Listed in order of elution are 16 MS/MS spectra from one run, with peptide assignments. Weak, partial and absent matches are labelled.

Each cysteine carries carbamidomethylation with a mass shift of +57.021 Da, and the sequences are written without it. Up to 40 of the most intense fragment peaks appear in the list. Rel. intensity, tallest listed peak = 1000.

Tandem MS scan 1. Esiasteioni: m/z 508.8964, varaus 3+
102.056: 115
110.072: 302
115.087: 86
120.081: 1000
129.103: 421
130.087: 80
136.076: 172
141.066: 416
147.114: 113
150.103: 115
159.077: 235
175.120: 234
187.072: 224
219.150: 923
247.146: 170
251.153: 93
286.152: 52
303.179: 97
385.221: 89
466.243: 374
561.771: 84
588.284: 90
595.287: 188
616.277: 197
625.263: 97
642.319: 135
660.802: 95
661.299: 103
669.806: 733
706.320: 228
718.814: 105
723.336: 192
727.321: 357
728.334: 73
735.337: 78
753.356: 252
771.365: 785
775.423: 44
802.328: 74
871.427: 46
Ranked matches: {"ADSERQN[Deamidated]QEYQR": 0.50, "ADSERQ[Deamidated]NQEYQR": 0.45}
The peaks do not settle the modification site.
Identified fragments for the leading candidate:
102.056: 115 imm. E
110.072: 302 none
115.087: 86 none
120.081: 1000 none
129.103: 421 none
130.087: 80 none
136.076: 172 imm. Y
141.066: 416 none
147.114: 113 none
150.103: 115 none
159.077: 235 a2
175.120: 234 y1
187.072: 224 b2
219.150: 923 none
247.146: 170 none
251.153: 93 none
286.152: 52 y2-NH3
303.179: 97 y2
385.221: 89 none
466.243: 374 y3
561.771: 84 y8++
588.284: 90 none
595.287: 188 y4
616.277: 197 none
625.263: 97 none
642.319: 135 none
660.802: 95 y10-H2O++
661.299: 103 y10-NH3++
669.806: 733 y10++
706.320: 228 y5-NH3
718.814: 105 y11-NH3++
723.336: 192 none
727.321: 357 y11++
728.334: 73 none
735.337: 78 none
753.356: 252 none
771.365: 785 none
775.423: 44 none
802.328: 74 none
871.427: 46 none

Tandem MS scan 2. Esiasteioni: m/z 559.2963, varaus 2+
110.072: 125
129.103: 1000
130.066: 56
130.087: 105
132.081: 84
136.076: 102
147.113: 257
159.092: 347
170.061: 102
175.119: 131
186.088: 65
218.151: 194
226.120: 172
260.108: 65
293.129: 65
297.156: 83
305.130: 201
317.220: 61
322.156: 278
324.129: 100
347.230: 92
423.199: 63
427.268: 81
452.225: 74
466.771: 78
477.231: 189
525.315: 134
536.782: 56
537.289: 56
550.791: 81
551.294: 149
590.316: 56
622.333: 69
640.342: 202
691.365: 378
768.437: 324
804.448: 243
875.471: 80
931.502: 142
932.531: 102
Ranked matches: {"WYKDAHVAK": 0.99}
Calculated monoisotopic mass: 1116.5716 Da; Intensity explained: 60%
Identified fragments:
110.072: 125 imm. H
129.103: 1000 y1-H2O
130.066: 56 none
130.087: 105 y1-NH3
132.081: 84 none
136.076: 102 imm. Y
147.113: 257 y1
159.092: 347 imm. W
170.061: 102 none
175.119: 131 none
186.088: 65 none
218.151: 194 y2
226.120: 172 none
260.108: 65 none
293.129: 65 none
297.156: 83 none
305.130: 201 none
317.220: 61 y3
322.156: 278 a2
324.129: 100 int(DAH)
347.230: 92 none
423.199: 63 int(DAHV)
427.268: 81 none
452.225: 74 int(KDAH)
466.771: 78 none
477.231: 189 b8-H2O++
525.315: 134 y5
536.782: 56 none
537.289: 56 none
550.791: 81 none
551.294: 149 none
590.316: 56 none
622.333: 69 y6-H2O
640.342: 202 y6
691.365: 378 none
768.437: 324 y7
804.448: 243 none
875.471: 80 none
931.502: 142 y8
932.531: 102 none

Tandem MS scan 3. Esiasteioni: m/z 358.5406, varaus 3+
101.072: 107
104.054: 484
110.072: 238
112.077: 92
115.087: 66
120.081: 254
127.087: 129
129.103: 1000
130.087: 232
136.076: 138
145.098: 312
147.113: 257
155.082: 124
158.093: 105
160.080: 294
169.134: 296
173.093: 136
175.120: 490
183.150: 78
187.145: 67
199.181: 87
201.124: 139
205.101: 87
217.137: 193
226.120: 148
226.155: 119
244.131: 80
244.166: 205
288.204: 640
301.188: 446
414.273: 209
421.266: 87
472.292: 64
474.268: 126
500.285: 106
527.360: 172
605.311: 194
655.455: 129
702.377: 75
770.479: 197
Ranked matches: {"MTADKLIGPK": 0.99}
Calculated monoisotopic mass: 1072.5951 Da; Intensity explained: 43%
Identified fragments:
101.072: 107 none
104.054: 484 imm. M
110.072: 238 none
112.077: 92 none
115.087: 66 none
120.081: 254 none
127.087: 129 none
129.103: 1000 y1-H2O
130.087: 232 y1-NH3
136.076: 138 none
145.098: 312 none
147.113: 257 y1
155.082: 124 none
158.093: 105 none
160.080: 294 none
169.134: 296 none
173.093: 136 none
175.120: 490 none
183.150: 78 none
187.145: 67 none
199.181: 87 none
201.124: 139 none
205.101: 87 a2
217.137: 193 none
226.120: 148 none
226.155: 119 y2-H2O
244.131: 80 none
244.166: 205 y2
288.204: 640 none
301.188: 446 y3
414.273: 209 y4
421.266: 87 y8++
472.292: 64 none
474.268: 126 none
500.285: 106 none
527.360: 172 y5
605.311: 194 none
655.455: 129 y6
702.377: 75 none
770.479: 197 y7

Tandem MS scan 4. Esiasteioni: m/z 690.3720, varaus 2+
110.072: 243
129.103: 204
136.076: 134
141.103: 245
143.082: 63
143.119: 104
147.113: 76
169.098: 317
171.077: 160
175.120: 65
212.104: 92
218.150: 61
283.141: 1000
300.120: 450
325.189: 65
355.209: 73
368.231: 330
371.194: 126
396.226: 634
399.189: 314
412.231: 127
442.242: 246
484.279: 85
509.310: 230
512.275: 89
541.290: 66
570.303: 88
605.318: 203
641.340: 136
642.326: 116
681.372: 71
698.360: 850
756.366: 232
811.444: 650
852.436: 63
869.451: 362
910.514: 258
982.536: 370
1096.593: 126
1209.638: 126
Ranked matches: {"[Acetyl]-AGNILLNTEGHAK": 0.99}
Calculated monoisotopic mass: 1378.7205 Da; Intensity explained: 23%
Identified fragments:
110.072: 243 imm. H
129.103: 204 y1-H2O
136.076: 134 none
141.103: 245 none
143.082: 63 a2
143.119: 104 none
147.113: 76 y1
169.098: 317 none
171.077: 160 b2
175.120: 65 none
212.104: 92 none
218.150: 61 y2
283.141: 1000 none
300.120: 450 none
325.189: 65 none
355.209: 73 y3
368.231: 330 none
371.194: 126 none
396.226: 634 none
399.189: 314 none
412.231: 127 y4
442.242: 246 none
484.279: 85 none
509.310: 230 none
512.275: 89 none
541.290: 66 none
570.303: 88 none
605.318: 203 none
641.340: 136 none
642.326: 116 y6
681.372: 71 p-H2O++
698.360: 850 none
756.366: 232 y7
811.444: 650 none
852.436: 63 none
869.451: 362 y8
910.514: 258 none
982.536: 370 y9
1096.593: 126 none
1209.638: 126 none

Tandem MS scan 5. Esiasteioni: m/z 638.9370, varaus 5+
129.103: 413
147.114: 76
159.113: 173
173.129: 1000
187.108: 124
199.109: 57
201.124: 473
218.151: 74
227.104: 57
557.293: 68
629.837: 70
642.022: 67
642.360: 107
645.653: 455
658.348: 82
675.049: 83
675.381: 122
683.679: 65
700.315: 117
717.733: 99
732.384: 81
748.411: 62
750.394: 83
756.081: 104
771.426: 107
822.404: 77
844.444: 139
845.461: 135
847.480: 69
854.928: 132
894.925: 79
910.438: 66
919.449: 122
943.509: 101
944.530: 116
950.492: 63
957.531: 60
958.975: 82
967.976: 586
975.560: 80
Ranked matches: {"SLVSVTKEGLELPEDEEEKKKMEESKAK": 0.90}
Calculated monoisotopic mass: 3189.6326 Da; Intensity explained: 65%
Identified fragments:
129.103: 413 y1-H2O
147.114: 76 y1
159.113: 173 int(VS-CO)
173.129: 1000 a2
187.108: 124 int(VS)
199.109: 57 int(PE-CO)
201.124: 473 b2
218.151: 74 y2
227.104: 57 int(PE)
557.293: 68 none
629.837: 70 none
642.022: 67 none
642.360: 107 none
645.653: 455 y16+++
658.348: 82 none
675.049: 83 none
675.381: 122 none
683.679: 65 none
700.315: 117 none
717.733: 99 none
732.384: 81 none
748.411: 62 none
750.394: 83 none
756.081: 104 none
771.426: 107 none
822.404: 77 y7
844.444: 139 none
845.461: 135 none
847.480: 69 none
854.928: 132 y14++
894.925: 79 none
910.438: 66 y15-H2O++
919.449: 122 y15++
943.509: 101 none
944.530: 116 none
950.492: 63 none
957.531: 60 none
958.975: 82 y16-H2O++
967.976: 586 y16++
975.560: 80 none

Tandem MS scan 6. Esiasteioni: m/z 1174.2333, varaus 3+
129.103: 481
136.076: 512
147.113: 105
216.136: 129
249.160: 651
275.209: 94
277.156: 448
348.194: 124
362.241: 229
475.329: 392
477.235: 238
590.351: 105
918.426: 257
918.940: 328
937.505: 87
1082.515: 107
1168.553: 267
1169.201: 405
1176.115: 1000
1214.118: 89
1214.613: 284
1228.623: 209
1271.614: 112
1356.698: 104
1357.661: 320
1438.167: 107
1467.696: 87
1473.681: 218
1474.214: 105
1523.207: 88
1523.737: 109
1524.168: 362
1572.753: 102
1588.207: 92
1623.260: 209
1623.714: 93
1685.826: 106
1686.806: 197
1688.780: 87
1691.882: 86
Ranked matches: {"YLAEVACGDDRKQTIDNSQGAYQEAFDISKK": 0.99}
Calculated monoisotopic mass: 3519.6576 Da; Intensity explained: 56%
Identified fragments:
129.103: 481 y1-H2O
136.076: 512 imm. Y
147.113: 105 y1
216.136: 129 int(SK)
249.160: 651 a2
275.209: 94 y2
277.156: 448 b2
348.194: 124 b3
362.241: 229 y3
475.329: 392 y4
477.235: 238 b4
590.351: 105 y5
918.426: 257 b16++
918.940: 328 none
937.505: 87 y8
1082.515: 107 none
1168.553: 267 p-NH3+++
1169.201: 405 none
1176.115: 1000 none
1214.118: 89 y21++
1214.613: 284 none
1228.623: 209 y10
1271.614: 112 y22++
1356.698: 104 y12
1357.661: 320 y24++
1438.167: 107 none
1467.696: 87 y13-NH3
1473.681: 218 none
1474.214: 105 none
1523.207: 88 none
1523.737: 109 none
1524.168: 362 none
1572.753: 102 none
1588.207: 92 none
1623.260: 209 none
1623.714: 93 none
1685.826: 106 y15
1686.806: 197 none
1688.780: 87 none
1691.882: 86 none

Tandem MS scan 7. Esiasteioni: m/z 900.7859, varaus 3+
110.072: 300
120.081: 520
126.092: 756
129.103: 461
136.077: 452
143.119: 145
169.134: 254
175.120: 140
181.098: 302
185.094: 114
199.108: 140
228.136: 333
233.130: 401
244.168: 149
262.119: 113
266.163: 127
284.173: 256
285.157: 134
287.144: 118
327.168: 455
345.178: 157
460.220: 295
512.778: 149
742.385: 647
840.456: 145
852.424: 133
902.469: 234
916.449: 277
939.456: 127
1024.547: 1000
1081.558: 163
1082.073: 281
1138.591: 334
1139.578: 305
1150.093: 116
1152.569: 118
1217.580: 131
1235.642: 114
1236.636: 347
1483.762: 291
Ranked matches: {"[Acetyl]-SSKGGPGSAVSPYPTFNPSSDVAALHK": 0.90}
Calculated monoisotopic mass: 2699.3191 Da; Intensity explained: 60%
Identified fragments:
110.072: 300 imm. H
120.081: 520 imm. F
126.092: 756 none
129.103: 461 y1-H2O
136.077: 452 imm. Y
143.119: 145 none
169.134: 254 none
175.120: 140 none
181.098: 302 int(PT-H2O)
185.094: 114 int(SP)
199.108: 140 int(PT)
228.136: 333 none
233.130: 401 none
244.168: 149 none
262.119: 113 int(FN)
266.163: 127 y2-H2O
284.173: 256 y2
285.157: 134 none
287.144: 118 none
327.168: 455 b3-H2O
345.178: 157 b3
460.220: 295 int(PTFN)
512.778: 149 y10++
742.385: 647 y14++
840.456: 145 y8
852.424: 133 b10-H2O
902.469: 234 none
916.449: 277 none
939.456: 127 b11-H2O
1024.547: 1000 y10
1081.558: 163 none
1082.073: 281 none
1138.591: 334 y11
1139.578: 305 none
1150.093: 116 none
1152.569: 118 none
1217.580: 131 b13
1235.642: 114 none
1236.636: 347 none
1483.762: 291 y14

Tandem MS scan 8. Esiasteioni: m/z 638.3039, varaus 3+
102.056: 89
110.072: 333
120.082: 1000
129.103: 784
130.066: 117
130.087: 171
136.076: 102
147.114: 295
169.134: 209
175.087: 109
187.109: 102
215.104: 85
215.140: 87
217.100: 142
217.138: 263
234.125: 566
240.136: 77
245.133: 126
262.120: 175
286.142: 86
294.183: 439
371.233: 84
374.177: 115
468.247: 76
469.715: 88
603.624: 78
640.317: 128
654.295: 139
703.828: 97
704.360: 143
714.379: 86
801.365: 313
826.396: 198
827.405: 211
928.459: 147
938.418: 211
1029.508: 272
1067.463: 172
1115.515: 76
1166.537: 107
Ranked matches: {"NFDEKLVEHFCAEFK": 0.99}
Calculated monoisotopic mass: 1911.8825 Da; Intensity explained: 67%
Identified fragments:
102.056: 89 imm. E
110.072: 333 imm. H
120.082: 1000 imm. F
129.103: 784 y1-H2O
130.066: 117 none
130.087: 171 y1-NH3
136.076: 102 none
147.114: 295 y1
169.134: 209 none
175.087: 109 none
187.109: 102 none
215.104: 85 none
215.140: 87 none
217.100: 142 none
217.138: 263 none
234.125: 566 a2
240.136: 77 none
245.133: 126 none
262.120: 175 b2
286.142: 86 none
294.183: 439 y2
371.233: 84 int(EKL)
374.177: 115 none
468.247: 76 none
469.715: 88 y7++
603.624: 78 none
640.317: 128 y10++
654.295: 139 y5
703.828: 97 none
704.360: 143 y11++
714.379: 86 none
801.365: 313 y6
826.396: 198 y13++
827.405: 211 none
928.459: 147 none
938.418: 211 y7
1029.508: 272 none
1067.463: 172 y8
1115.515: 76 none
1166.537: 107 y9

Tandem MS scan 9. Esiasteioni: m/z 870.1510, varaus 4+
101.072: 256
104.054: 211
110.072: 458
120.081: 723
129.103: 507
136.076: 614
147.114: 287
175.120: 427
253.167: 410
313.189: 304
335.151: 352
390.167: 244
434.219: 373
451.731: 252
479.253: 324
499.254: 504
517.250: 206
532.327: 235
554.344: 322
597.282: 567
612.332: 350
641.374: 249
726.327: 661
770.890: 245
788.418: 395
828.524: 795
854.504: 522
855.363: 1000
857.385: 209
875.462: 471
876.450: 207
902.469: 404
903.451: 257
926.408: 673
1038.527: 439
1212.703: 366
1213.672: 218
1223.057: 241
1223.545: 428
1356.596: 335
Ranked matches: {"IRVGQSM[Oxidation]NMGSDFDVFAHITNNTAEEYVCR": 0.90}
Calculated monoisotopic mass: 3476.5548 Da; Intensity explained: 57%
Identified fragments:
101.072: 256 imm. Q
104.054: 211 imm. M
110.072: 458 imm. H
120.081: 723 imm. F
129.103: 507 none
136.076: 614 imm. Y
147.114: 287 none
175.120: 427 y1
253.167: 410 b2-NH3
313.189: 304 none
335.151: 352 y2
390.167: 244 none
434.219: 373 y3
451.731: 252 b8++
479.253: 324 none
499.254: 504 none
517.250: 206 b9++
532.327: 235 none
554.344: 322 b5
597.282: 567 y4
612.332: 350 none
641.374: 249 b6
726.327: 661 y5
770.890: 245 none
788.418: 395 b7
828.524: 795 none
854.504: 522 none
855.363: 1000 y6
857.385: 209 none
875.462: 471 none
876.450: 207 none
902.469: 404 b8
903.451: 257 none
926.408: 673 y7
1038.527: 439 none
1212.703: 366 none
1213.672: 218 none
1223.057: 241 y21++
1223.545: 428 none
1356.596: 335 y11

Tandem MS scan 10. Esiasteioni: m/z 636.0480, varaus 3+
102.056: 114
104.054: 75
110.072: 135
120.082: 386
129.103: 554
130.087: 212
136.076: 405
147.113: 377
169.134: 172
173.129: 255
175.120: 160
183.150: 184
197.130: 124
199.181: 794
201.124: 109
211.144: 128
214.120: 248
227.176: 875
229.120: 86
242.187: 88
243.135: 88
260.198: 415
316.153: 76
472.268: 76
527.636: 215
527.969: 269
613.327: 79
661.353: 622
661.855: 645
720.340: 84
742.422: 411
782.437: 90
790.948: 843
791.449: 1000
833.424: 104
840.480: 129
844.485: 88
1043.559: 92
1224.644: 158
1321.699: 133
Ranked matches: {"LLVPPLCIRPSVVSDLK": 0.90}
Calculated monoisotopic mass: 1905.1121 Da; Intensity explained: 58%
Identified fragments:
102.056: 114 none
104.054: 75 none
110.072: 135 none
120.082: 386 none
129.103: 554 y1-H2O
130.087: 212 y1-NH3
136.076: 405 none
147.113: 377 y1
169.134: 172 none
173.129: 255 none
175.120: 160 none
183.150: 184 none
197.130: 124 none
199.181: 794 a2
201.124: 109 none
211.144: 128 none
214.120: 248 none
227.176: 875 b2
229.120: 86 none
242.187: 88 y2-H2O
243.135: 88 none
260.198: 415 y2
316.153: 76 int(SDL)
472.268: 76 none
527.636: 215 y14+++
527.969: 269 y14+++ 13C
613.327: 79 none
661.353: 622 none
661.855: 645 none
720.340: 84 none
742.422: 411 y13++
782.437: 90 y14-NH3++
790.948: 843 y14++
791.449: 1000 y14++ 13C
833.424: 104 none
840.480: 129 y15++
844.485: 88 y8
1043.559: 92 none
1224.644: 158 none
1321.699: 133 none

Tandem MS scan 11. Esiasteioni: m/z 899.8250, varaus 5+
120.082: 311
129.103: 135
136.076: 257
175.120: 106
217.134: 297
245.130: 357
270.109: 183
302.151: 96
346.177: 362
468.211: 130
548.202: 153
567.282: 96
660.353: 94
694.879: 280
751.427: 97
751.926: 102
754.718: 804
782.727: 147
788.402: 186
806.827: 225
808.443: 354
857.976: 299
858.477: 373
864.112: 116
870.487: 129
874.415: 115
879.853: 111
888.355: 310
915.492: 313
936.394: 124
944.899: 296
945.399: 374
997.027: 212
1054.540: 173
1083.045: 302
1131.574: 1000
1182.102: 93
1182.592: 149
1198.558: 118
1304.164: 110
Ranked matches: {"MSCKDNKDGSCTVEYIPFTPGDYDVNITFGGRPIPGSPFR": 0.90}
Calculated monoisotopic mass: 4494.0719 Da; Intensity explained: 85%
Identified fragments:
120.082: 311 imm. F
129.103: 135 none
136.076: 257 imm. Y
175.120: 106 y1
217.134: 297 none
245.130: 357 y4-NH3++
270.109: 183 int(PGD)
302.151: 96 none
346.177: 362 int(PFT)
468.211: 130 none
548.202: 153 int(PGDYD)
567.282: 96 none
660.353: 94 y6
694.879: 280 y13++
751.427: 97 y14++
751.926: 102 y14++ 13C
754.718: 804 y21+++
782.727: 147 none
788.402: 186 y22+++
806.827: 225 b14++
808.443: 354 y15++
857.976: 299 y16++
858.477: 373 y16++ 13C
864.112: 116 none
870.487: 129 y8
874.415: 115 none
879.853: 111 b15-NH3++
888.355: 310 b15++
915.492: 313 y17++
936.394: 124 b16-NH3++
944.899: 296 b16++
945.399: 374 b16++ 13C
997.027: 212 y18++
1054.540: 173 y19++
1083.045: 302 y20++
1131.574: 1000 y21++
1182.102: 93 y22++
1182.592: 149 none
1198.558: 118 none
1304.164: 110 y24++

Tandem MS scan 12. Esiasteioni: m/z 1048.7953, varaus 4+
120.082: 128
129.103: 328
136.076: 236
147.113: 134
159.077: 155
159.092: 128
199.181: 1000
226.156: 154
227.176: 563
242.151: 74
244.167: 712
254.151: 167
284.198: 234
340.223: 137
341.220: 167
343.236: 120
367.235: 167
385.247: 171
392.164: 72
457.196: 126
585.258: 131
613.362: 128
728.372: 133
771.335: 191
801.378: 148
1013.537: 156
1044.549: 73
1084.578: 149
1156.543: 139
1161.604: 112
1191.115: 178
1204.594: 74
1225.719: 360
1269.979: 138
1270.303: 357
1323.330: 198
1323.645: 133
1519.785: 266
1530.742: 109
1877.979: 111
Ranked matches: {"LLGTPTEEQWPSMTKLPDYKPYPMYPATTSLVNVVPK": 0.60}
Identified fragments:
120.082: 128 none
129.103: 328 y1-H2O
136.076: 236 imm. Y
147.113: 134 y1
159.077: 155 int(GT)
159.092: 128 imm. W
199.181: 1000 a2
226.156: 154 y2-H2O
227.176: 563 b2
242.151: 74 none
244.167: 712 y2
254.151: 167 none
284.198: 234 b3
340.223: 137 none
341.220: 167 none
343.236: 120 y3
367.235: 167 b4-H2O
385.247: 171 b4
392.164: 72 int(YPM)
457.196: 126 int(PTEE)
585.258: 131 int(PTEEQ)
613.362: 128 y12++
728.372: 133 none
771.335: 191 int(PTEEQW)
801.378: 148 none
1013.537: 156 none
1044.549: 73 none
1084.578: 149 y19++
1156.543: 139 none
1161.604: 112 none
1191.115: 178 none
1204.594: 74 none
1225.719: 360 y12
1269.979: 138 y33+++
1270.303: 357 y33+++ 13C
1323.330: 198 none
1323.645: 133 none
1519.785: 266 none
1530.742: 109 none
1877.979: 111 none

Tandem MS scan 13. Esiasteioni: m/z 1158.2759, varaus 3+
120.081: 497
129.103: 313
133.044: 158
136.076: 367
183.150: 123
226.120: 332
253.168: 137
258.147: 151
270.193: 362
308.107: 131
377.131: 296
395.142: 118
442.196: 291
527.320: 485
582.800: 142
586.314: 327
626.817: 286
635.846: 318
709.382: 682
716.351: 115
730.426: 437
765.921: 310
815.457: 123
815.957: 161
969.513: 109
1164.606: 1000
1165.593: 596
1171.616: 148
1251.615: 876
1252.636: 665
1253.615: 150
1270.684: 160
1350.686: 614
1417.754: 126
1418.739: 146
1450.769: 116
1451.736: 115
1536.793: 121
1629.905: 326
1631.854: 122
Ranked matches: {"LRPLSYPQTDVFLVCFSVVSPSSFENVKEK": 0.90}
Calculated monoisotopic mass: 3471.7748 Da; Intensity explained: 67%
Identified fragments:
120.081: 497 imm. F
129.103: 313 y1-H2O
133.044: 158 imm. C(cam)
136.076: 367 imm. Y
183.150: 123 none
226.120: 332 int(PQ)
253.168: 137 b2-NH3
258.147: 151 y2-H2O
270.193: 362 b2
308.107: 131 int(CF)
377.131: 296 int(CFS-H2O)
395.142: 118 int(CFS)
442.196: 291 int(PQTD)
527.320: 485 none
582.800: 142 y10++
586.314: 327 b10++
626.817: 286 none
635.846: 318 b11++
709.382: 682 b12++
716.351: 115 none
730.426: 437 b6
765.921: 310 b13++
815.457: 123 b14++
815.957: 161 b14++ 13C
969.513: 109 none
1164.606: 1000 none
1165.593: 596 none
1171.616: 148 b10
1251.615: 876 y11
1252.636: 665 none
1253.615: 150 none
1270.684: 160 b11
1350.686: 614 y12
1417.754: 126 b12
1418.739: 146 none
1450.769: 116 none
1451.736: 115 none
1536.793: 121 y14
1629.905: 326 b14
1631.854: 122 none

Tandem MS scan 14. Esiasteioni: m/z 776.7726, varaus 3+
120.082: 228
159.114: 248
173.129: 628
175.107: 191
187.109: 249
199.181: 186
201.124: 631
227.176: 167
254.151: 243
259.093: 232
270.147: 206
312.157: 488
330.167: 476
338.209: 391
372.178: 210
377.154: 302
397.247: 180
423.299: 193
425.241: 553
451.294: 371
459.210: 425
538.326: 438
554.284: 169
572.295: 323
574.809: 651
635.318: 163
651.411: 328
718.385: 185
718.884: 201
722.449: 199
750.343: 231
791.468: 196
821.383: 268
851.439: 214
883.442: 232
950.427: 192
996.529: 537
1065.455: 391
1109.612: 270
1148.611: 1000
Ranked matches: {"[Gln->pyro-Glu]-QIIISEIISSLPSIVNDKYGR": 0.90}
Calculated monoisotopic mass: 2327.2737 Da; Intensity explained: 37%
Identified fragments:
120.082: 228 none
159.114: 248 none
173.129: 628 none
175.107: 191 none
187.109: 249 none
199.181: 186 none
201.124: 631 none
227.176: 167 none
254.151: 243 none
259.093: 232 none
270.147: 206 none
312.157: 488 int(ISE-H2O)
330.167: 476 int(ISE)
338.209: 391 b3
372.178: 210 none
377.154: 302 none
397.247: 180 int(PSIV)
423.299: 193 a4
425.241: 553 none
451.294: 371 b4
459.210: 425 none
538.326: 438 b5
554.284: 169 none
572.295: 323 none
574.809: 651 y10++
635.318: 163 none
651.411: 328 none
718.385: 185 y13++
718.884: 201 y13++ 13C
722.449: 199 none
750.343: 231 none
791.468: 196 none
821.383: 268 none
851.439: 214 y7
883.442: 232 none
950.427: 192 none
996.529: 537 none
1065.455: 391 none
1109.612: 270 none
1148.611: 1000 y10

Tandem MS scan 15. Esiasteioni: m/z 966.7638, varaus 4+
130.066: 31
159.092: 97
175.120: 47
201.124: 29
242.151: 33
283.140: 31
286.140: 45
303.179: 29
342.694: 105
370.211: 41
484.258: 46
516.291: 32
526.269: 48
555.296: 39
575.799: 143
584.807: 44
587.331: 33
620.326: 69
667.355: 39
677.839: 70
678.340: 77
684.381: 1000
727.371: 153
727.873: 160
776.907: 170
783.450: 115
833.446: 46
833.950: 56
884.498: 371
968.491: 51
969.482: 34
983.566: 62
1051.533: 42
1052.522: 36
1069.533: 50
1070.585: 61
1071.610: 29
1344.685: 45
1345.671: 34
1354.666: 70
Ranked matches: {"SPWLAGNELTVADVVLWSVLQQIGGCSVTVPANVQR": 0.90}
Calculated monoisotopic mass: 3863.0040 Da; Intensity explained: 66%
Identified fragments:
130.066: 31 none
159.092: 97 imm. W
175.120: 47 y1
201.124: 29 int(TV)
242.151: 33 int(LQ)
283.140: 31 int(PAN)
286.140: 45 int(VAD)
303.179: 29 y2
342.694: 105 y6++
370.211: 41 int(LQQ)
484.258: 46 b4
516.291: 32 y4
526.269: 48 none
555.296: 39 b5
575.799: 143 none
584.807: 44 none
587.331: 33 y5
620.326: 69 none
667.355: 39 y6-NH3
677.839: 70 none
678.340: 77 none
684.381: 1000 y6
727.371: 153 none
727.873: 160 none
776.907: 170 none
783.450: 115 y7
833.446: 46 none
833.950: 56 none
884.498: 371 y8
968.491: 51 b9
969.482: 34 none
983.566: 62 y9
1051.533: 42 b10-H2O
1052.522: 36 none
1069.533: 50 b10
1070.585: 61 none
1071.610: 29 none
1344.685: 45 y13
1345.671: 34 none
1354.666: 70 b13

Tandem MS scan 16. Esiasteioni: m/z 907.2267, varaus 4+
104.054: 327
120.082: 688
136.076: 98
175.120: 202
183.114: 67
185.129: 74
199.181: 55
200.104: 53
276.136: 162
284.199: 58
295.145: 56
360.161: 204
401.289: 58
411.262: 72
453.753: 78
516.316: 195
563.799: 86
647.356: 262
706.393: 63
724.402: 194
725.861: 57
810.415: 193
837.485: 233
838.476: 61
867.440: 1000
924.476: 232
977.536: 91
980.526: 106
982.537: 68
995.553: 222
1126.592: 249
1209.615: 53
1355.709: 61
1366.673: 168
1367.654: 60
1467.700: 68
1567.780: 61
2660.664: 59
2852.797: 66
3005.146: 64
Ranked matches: {"SPLLQGGALSAMLDFFQALVVTGTNNLGYMDLLR": 0.90}
Calculated monoisotopic mass: 3624.8684 Da; Intensity explained: 82%
Identified fragments:
104.054: 327 imm. M
120.082: 688 imm. F
136.076: 98 imm. Y
175.120: 202 y1
183.114: 67 none
185.129: 74 int(AL)
199.181: 55 none
200.104: 53 int(QA)
276.136: 162 int(FQ)
284.199: 58 int(ALV)
295.145: 56 int(FF)
360.161: 204 int(MLD)
401.289: 58 y3
411.262: 72 b4
453.753: 78 none
516.316: 195 y4
563.799: 86 none
647.356: 262 y5
706.393: 63 b8-H2O
724.402: 194 b8
725.861: 57 y13-NH3++
810.415: 193 y6
837.485: 233 b9
838.476: 61 none
867.440: 1000 y7
924.476: 232 none
977.536: 91 b11-H2O
980.526: 106 y8
982.537: 68 none
995.553: 222 b11
1126.592: 249 b12
1209.615: 53 none
1355.709: 61 none
1366.673: 168 y12
1367.654: 60 none
1467.700: 68 none
1567.780: 61 none
2660.664: 59 none
2852.797: 66 none
3005.146: 64 none

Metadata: Organism: Homo sapiens. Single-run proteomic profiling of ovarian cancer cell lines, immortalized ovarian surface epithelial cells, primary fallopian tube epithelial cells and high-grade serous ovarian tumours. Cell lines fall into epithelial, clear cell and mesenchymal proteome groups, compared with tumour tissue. Sample conditions: material: cell line; strain: OVCA433. The sample was digested using trypsin. The experiment used HCD for fragmentation.